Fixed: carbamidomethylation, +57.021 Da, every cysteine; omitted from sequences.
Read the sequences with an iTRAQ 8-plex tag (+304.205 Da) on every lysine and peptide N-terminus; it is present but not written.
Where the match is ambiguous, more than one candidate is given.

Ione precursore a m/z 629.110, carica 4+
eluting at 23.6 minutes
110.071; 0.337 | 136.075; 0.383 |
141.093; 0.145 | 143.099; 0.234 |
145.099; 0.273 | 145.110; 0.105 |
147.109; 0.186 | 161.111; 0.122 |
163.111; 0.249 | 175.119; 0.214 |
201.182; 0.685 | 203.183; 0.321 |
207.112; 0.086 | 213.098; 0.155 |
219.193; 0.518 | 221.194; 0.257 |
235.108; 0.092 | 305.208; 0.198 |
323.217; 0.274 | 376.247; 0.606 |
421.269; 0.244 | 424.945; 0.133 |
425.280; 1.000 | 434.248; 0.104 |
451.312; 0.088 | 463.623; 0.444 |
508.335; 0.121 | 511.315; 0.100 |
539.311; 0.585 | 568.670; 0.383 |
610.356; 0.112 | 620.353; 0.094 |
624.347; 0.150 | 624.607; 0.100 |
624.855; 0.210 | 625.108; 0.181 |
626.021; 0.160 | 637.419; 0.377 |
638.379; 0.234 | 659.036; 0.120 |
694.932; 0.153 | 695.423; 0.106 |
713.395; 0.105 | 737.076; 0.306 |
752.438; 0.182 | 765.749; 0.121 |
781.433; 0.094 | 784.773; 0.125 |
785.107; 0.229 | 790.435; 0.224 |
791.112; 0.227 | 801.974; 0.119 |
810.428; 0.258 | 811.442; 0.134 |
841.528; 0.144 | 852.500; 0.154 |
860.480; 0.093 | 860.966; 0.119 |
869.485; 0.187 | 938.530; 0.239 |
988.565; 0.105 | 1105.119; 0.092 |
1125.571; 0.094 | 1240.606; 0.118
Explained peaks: 110.07 imm H; 136.08 imm Y; 175.12 y1; 376.25 b1; 421.27 y4^2+; 425.28 y5^3+; 463.62 y6^3+; 511.32 a2; 539.31 b2; 568.67 y9^3+; 624.61 precursor-H2O^4+; 624.86 precursor-NH3^4+; 625.11 precursor-NH3^4+ 13C; 626.02 y11^3+; 637.42 y5^2+; 638.38 b3; 659.04 y12^3+; 694.93 y6^2+; 713.40 y13^3+; 752.44 y7^2+; 801.97 y8^2+; 810.43 b5; 841.53 y4; 852.50 y9^2+; 938.53 y11^2+; 1125.57 b8; 1240.61 b9
Call: AYVGDTVDDKPHKR (very high, 99%)
Modifications: only the fixed ones | Calculated mass: 2512.4166 Da | Cleavages seen: 10 of 13 | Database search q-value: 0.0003 | From protein: Beta-arrestin-1 (C7M84_004168, A0A3R7QT65) | Residues: 152-165 | Taxon: Penaeus vannamei | Neutral mass: 2512.411 Da | Residues the ladder does not order: G4-D5, P11-K13

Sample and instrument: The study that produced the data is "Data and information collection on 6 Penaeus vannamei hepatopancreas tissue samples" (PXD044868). The biological material was derived from Penaeus vannamei. Recorded for this sample: material: hepatopancreas; treatment: white spot syndrome virus infection; time: 12 h post infection. The protease used was trypsin. Acquisition was done on Q Exactive HF.